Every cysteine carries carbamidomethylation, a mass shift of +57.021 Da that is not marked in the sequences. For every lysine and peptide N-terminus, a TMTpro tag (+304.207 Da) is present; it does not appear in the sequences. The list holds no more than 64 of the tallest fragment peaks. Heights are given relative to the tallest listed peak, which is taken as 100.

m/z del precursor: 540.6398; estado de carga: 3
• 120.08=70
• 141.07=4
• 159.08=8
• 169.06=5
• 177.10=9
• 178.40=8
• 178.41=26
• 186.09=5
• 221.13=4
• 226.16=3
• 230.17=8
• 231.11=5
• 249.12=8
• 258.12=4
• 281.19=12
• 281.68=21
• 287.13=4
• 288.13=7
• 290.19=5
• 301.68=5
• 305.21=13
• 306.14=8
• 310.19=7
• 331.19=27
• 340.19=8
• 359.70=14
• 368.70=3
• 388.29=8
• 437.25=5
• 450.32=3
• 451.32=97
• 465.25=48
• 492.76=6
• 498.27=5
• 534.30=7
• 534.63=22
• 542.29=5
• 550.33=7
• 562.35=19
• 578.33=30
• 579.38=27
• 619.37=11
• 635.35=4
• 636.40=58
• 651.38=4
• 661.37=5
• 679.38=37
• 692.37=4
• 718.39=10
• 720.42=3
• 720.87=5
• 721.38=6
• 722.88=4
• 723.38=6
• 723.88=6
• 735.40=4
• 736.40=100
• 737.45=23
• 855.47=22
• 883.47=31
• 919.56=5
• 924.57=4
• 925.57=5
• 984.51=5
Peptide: CLTGFTGQK
ID confidence: near certain
Calculated monoisotopic mass: 1618.8998 Da
Backbone bonds with an ion: 8 of 8
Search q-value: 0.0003
Assignments: {"Imm-F": 120.08, "internal TG-H2O": 141.07, "internal TG": 159.08, "internal GQ": 186.09, "internal FT-CO": 221.13, "y1(2+)": 226.16, "internal FT-H2O": 231.11, "internal FT": 249.12, "y2-NH3(2+)": 281.68, "internal TGQ": 287.13, "internal TGF-H2O": 288.13, "y2(2+)": 290.19, "cleaved tag": 305.21, "internal TGF": 306.14, "y3-NH3(2+)": 310.19, "a1": 437.25, "y1": 451.32, "b1": 465.25, "prec-H2O(3+)": 534.63, "a2": 550.33, "y2-NH3": 562.35, "b2": 578.33, "y2": 579.38, "y3-NH3": 619.37, "y3": 636.40, "a3": 651.38, "b3-H2O": 661.37, "b3": 679.38, "b4-H2O": 718.39, "y4-NH3": 720.42, "b4": 736.40, "y4": 737.45, "a5": 855.47, "b5": 883.47, "b6": 984.51}

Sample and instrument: Sample source (organism): Homo sapiens. Sample details: strain: HCT116; material: cell lysate; extract: soluble fraction after 48-58 °C heat gradient; multiplexed treatments: water control, O-acetyl-ADP-ribose, ADP-ribose, nicotinamide, NAD, AMP (1 mM each). Digestion: trypsin. Spectra were recorded on Orbitrap Fusion Lumos using HCD fragmentation.